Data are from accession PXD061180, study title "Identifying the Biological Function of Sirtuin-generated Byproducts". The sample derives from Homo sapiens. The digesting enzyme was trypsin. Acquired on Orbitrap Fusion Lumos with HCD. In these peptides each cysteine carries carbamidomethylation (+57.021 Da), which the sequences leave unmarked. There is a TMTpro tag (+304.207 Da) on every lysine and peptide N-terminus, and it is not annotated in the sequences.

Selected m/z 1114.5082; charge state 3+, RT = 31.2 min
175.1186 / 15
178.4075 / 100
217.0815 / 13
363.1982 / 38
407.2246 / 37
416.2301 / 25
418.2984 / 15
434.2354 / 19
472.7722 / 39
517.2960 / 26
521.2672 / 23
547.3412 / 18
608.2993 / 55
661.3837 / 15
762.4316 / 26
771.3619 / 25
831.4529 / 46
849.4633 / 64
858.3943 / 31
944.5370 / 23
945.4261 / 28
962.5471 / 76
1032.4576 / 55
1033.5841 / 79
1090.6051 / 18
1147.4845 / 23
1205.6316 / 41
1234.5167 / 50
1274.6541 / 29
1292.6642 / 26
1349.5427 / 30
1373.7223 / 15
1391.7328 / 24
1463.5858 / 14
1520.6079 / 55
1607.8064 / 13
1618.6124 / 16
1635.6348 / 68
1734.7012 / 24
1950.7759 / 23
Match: LENTSLAGDSVSEVDGNDSDSSSYSSASTR - almost certain
Modifications: only the fixed ones
Precursor error: +1.2 ppm
Explained intensity: 83%
Protein: Golgin subfamily A member 3 (GOLGA3, Q08378)
Species: Homo sapiens
Measured neutral mass: 3340.503 Da
Ion assignments: 175.12: y1+ | 363.20: y3+ | 434.24: y4+ | 521.27: y5+ | 608.30: y6+ | 771.36: y7+ | 858.39: y8+ | 945.43: y9+ | 1032.46: y10+ | 1147.48: y11+ | 1234.52: y12+ | 1349.54: y13+ | 1463.59: y14+ | 1520.61: y15+ | 1635.63: y16+ | 1734.70: y17+ | 1950.78: y19+ | 418.30: b1+ | 547.34: b2+ | 661.38: b3+ | 762.43: b4+ | 849.46: b5+ | 962.55: b6+ | 1033.58: b7+ | 1090.61: b8+ | 1205.63: b9+ | 1292.66: b10+ | 1391.73: b11+ | 1607.81: b13+ | 1618.61: y16-NH3+ | 831.45: b5-H2O+ | 944.54: b6-H2O+ | 1274.65: b10-H2O+ | 1373.72: b11-H2O+ | 217.08: int SE